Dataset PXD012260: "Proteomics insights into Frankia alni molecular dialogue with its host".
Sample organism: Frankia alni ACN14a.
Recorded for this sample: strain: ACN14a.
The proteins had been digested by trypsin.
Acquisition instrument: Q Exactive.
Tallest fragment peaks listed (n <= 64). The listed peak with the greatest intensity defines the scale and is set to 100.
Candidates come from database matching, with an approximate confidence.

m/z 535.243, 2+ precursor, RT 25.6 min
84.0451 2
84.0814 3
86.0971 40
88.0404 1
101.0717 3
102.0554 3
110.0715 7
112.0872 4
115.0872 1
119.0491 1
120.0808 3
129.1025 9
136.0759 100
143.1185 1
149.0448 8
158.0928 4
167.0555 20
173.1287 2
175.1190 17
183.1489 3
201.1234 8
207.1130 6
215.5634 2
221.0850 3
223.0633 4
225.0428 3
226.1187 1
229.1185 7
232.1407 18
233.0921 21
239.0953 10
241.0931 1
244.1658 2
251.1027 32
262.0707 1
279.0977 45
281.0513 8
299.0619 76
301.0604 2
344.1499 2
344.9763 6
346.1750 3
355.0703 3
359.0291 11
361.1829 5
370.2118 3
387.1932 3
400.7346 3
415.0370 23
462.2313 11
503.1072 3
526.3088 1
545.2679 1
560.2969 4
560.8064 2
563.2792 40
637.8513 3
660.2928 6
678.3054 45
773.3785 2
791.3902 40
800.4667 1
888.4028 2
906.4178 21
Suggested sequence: YDLDTTEGR
Est. probability: 99%
Lower-ranked matches: none
Mods: none
Explained intensity: 63%
Bonds covered: 8 of 8
Protein: DNA primase (dnaG, Q0RP59)
Residues: 465-473
Organism: Frankia alni
Order not shown by the fragments: none
Fragment matches: 175.12 [y1], 232.14 [y2], 361.18 [y3], 462.23 [y4], 563.28 [y5], 678.31 [y6], 791.39 [y7], 906.42 [y8], 279.10 [b2], 158.09 [y1-NH3], 545.27 [y5-H2O], 660.29 [y6-H2O], 773.38 [y7-H2O], 387.19 [y7-H2O^2], 888.40 [y8-H2O], 251.10 [a2], 201.12 [internal DL-CO], 229.12 [internal DL], 84.05 [imm E-H2O], 86.10 [imm L/I], 88.04 [imm D], 102.06 [imm E], 112.09 [imm R-NH3], 136.08 [imm Y]